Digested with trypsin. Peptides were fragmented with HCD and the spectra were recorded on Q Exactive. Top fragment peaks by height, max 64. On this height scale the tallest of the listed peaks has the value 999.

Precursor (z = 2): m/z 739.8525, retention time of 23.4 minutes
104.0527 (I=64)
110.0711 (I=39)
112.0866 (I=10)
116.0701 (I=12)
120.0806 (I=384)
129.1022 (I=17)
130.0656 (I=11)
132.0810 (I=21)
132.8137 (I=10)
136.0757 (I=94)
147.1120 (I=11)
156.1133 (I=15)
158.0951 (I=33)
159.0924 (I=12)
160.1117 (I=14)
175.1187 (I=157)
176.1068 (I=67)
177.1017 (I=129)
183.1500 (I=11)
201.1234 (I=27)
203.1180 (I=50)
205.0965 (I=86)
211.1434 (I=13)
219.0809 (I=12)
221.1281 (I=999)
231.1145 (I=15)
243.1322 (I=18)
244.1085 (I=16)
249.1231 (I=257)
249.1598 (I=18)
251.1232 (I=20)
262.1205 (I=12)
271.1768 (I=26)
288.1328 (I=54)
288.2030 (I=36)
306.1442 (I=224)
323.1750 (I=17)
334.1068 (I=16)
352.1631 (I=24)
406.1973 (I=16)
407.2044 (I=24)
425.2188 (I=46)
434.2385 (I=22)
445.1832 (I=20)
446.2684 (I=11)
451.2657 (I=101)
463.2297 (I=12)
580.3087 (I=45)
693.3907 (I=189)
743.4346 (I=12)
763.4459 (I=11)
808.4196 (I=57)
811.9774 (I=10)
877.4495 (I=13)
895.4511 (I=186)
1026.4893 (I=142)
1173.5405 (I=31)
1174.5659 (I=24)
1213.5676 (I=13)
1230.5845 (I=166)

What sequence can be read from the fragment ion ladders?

The uncharged mass of the precursor at m/z 739.8525 (2+) is 1477.690 Da.

y series, read from the C-terminus, beginning at water plus a proton (19.018):
y1 175.1187: +156.1009 = R
y2 288.2030: +113.0843 = L/I
y3 451.2657: +163.0627 = Y
y4 580.3087: +129.0430 = E
y5 693.3907: +113.0820 = L/I
y6 808.4196: +115.0289 = D
y7 895.4511: +87.0315 = S
y8 1026.4893: +131.0382 = M
y10 1230.5845: +204.0952 = a mass that would fit F + G
From the final y ion to the full peptide (MH+): 248.11 = a mass that would fit F + T

b series from the N-terminal end, starting value H+ (1.007):
b2 249.1231: +248.1158 = a mass that would fit F + T
b3 306.1442: +57.0211 = G

From b 306.1442, y 1026.4893 and the neutral mass: 147.07 = F

Result: [248.1158 Da]GFMSDLEYLR, incomplete where a mass is shown. Each L may be isoleucine.

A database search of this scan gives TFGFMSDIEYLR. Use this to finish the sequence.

The gap of 248.1158 is TF, calculated 248.116.
The whole peptide comes to 1477.691 Da, against 1477.690 measured.

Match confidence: very high, 99%
Fragment matches:
221.1281	a2
120.0806	immonium F
249.1231	b2
306.1442	b3
693.3907	y5
895.4511	y7
1230.5845	y10
175.1187	y1
1026.4893	y8
177.1017	FG-CO internal
451.2657	y3
136.0757	immonium Y
205.0965	FG internal
104.0527	immonium M
808.4196	y6
288.1328	b3-H2O
580.3087	y4
288.2030	y2
271.1768	y2-NH3
352.1631	FGF internal
434.2385	y3-NH3
243.1322	IE internal
334.1068	MSD internal
406.1973	IEY internal
231.1145	b2-H2O
219.0809	MS internal
112.0866	immonium R-NH3